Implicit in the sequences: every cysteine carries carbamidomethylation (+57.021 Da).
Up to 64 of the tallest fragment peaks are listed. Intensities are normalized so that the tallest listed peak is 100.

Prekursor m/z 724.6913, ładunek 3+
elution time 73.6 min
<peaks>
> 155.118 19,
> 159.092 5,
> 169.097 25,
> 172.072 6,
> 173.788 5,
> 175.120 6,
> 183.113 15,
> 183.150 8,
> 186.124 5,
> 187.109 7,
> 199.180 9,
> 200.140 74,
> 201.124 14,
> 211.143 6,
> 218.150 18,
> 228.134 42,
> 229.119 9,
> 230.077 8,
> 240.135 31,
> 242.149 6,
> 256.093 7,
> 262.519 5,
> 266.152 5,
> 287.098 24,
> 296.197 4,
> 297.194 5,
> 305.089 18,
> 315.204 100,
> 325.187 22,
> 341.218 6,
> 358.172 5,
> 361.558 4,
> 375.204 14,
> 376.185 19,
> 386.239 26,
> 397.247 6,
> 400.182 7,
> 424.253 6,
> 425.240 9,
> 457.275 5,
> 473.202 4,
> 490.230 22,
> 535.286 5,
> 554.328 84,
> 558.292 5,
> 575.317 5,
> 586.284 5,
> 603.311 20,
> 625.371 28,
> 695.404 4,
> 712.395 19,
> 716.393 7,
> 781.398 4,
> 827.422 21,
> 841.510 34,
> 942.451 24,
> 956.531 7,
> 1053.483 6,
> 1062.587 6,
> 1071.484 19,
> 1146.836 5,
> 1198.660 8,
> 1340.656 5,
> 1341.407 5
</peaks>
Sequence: NLFDLLGNDVEDN(+0.98)SAPAAPAK (confidence 99%)
Chemical formula: C94H146N24O35; Error: +6.4 ppm; Cleavages seen: 15 of 20; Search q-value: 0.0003; Source protein: Hyaluronan/mRNA-binding protein domain-containing protein (SMACR_05296, A0A8S8ZNC7); Location: 7-27; Protein's organism: Sordaria macrospora; Observed mass: 2171.052 Da
Explained peaks: 169.10 (int AP), 172.07 (int GN), 200.14 (a2+), 201.12 (y2-NH3+), 218.15 (y2+), 228.13 (b2+), 229.12 (int DL), 230.08 (int ND), 240.14 (int APA), 287.10 (int GND), 297.19 (y3-H2O+), 315.20 (y3+), 358.17 (b3-NH3+), 375.20 (b3+), 376.19 (int LFD), 386.24 (y4+), 400.18 (int LGND), 457.28 (y5+), 473.20 (b4-NH3+), 490.23 (b4+), 554.33 (y6+), 575.32 (a5+), 586.28 (b5-NH3+), 603.31 (b5+), 625.37 (y7+), 712.40 (y8+), 716.39 (b6+), 827.42 (y9+), 942.45 (y10+), 1053.48 (y11-H2O+), 1071.48 (y11+)

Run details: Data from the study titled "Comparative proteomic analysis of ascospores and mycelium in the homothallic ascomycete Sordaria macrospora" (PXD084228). Sample from Sordaria macrospora. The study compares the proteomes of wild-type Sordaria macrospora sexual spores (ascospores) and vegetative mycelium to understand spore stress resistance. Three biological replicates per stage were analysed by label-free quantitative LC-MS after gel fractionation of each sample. Sample conditions: genotype: wild type; medium: SWG medium. Proteins were proteolysed with trypsin. The peptide ions were fragmented by HCD; the mass spectrometer was Q Exactive HF.